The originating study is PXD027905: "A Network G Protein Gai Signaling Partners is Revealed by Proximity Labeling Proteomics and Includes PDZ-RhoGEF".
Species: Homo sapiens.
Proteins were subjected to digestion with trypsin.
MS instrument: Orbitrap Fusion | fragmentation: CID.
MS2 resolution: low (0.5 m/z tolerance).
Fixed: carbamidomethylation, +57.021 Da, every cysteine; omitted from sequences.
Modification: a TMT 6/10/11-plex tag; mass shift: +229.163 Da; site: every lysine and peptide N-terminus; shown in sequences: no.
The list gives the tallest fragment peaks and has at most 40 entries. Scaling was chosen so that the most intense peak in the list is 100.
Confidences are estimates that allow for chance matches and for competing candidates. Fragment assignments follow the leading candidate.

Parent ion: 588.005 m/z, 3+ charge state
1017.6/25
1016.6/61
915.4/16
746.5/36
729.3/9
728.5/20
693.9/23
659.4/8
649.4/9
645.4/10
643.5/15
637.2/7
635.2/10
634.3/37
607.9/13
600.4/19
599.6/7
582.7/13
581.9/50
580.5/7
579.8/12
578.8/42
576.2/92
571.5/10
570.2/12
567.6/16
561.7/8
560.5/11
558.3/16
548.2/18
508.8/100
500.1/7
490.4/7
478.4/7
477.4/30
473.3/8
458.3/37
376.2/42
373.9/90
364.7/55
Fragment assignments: 508.8 b8^2+; 373.9 y5^2+; 1016.6 b8; 581.9 y9^2+; 376.2 y1; 458.3 b7^2+; 634.3 b11-H2O^2+; 746.5 y5; 477.4 y2; 1017.6 b8 isotope; 693.9 b12^2+; 728.5 y5-H2O; 600.4 b4; 548.2 y3; 915.4 b7; 643.5 b11^2+; 607.9 b10^2+; 649.4 y4; 478.4 y2 isotope
Ranking:
1. GSILEDATPTATK: 99%
Molecular formula: C71[13C]8H134N16[15N]2O26; Calculated monoisotopic mass: 1760.9926 Da; Matched intensity: 64%; Cleavages seen: 7 of 12; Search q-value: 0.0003; Protein: Signal-induced proliferation-associated 1-like protein 3 (SIPA1L3, O60292); Position in protein: 561-573; Protein's organism: Homo sapiens; Neutral mass: 1760.993 Da